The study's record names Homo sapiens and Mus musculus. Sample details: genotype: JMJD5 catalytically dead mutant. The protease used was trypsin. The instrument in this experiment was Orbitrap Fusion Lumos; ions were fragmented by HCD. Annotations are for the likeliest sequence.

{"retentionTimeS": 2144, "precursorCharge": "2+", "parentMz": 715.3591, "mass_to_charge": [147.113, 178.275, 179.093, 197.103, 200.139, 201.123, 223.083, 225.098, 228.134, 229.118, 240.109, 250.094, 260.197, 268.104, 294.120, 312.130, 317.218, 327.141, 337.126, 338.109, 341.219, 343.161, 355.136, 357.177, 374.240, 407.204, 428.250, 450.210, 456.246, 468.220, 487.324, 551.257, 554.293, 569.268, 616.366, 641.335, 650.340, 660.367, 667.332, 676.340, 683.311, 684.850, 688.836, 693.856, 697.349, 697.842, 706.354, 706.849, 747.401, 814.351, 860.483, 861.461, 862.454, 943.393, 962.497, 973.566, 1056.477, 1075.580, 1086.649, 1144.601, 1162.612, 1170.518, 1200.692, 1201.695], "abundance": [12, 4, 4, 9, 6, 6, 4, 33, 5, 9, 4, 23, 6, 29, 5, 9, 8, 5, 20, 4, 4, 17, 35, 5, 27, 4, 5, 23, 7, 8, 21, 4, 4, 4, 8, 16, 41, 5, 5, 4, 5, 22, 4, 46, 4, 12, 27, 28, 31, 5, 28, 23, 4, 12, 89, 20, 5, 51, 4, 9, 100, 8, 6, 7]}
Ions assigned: y1 (147.113); y2 (260.197); y3 (317.218); y4 (374.240); y5 (487.324); y6 (616.366); y7 (747.401); y9 (962.497); y10 (1075.580); y11 (1162.612); y12++ (650.340); b2 (268.104); b3 (355.136); b4 (468.220); b5 (569.268); b6 (683.311); b7 (814.351); b8 (943.393); b9 (1056.477); b11 (1170.518); y11-H2O (1144.601); y12-H2O++ (641.335); b2-H2O (250.094); b3-H2O (337.126); b4-H2O (450.210); b5-H2O (551.257); a2 (240.109); a3 (327.141); precursor-H2O++ (706.354); precursor-NH3++ (706.849); int(HS-CO) (197.103); int(SI) (201.123); int(HS) (225.098); int(IGG) (228.134); int(IGGL) (341.219); int(EIGG) (357.177)
Candidate: (carb)-SHSITNMEIGGLK (good, 90%)
Precursor mass error: +0.4 ppm
Backbone bonds with an ion: 12 of 12
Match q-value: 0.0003
Taxon: Homo sapiens
Observed mass: 1428.704 Da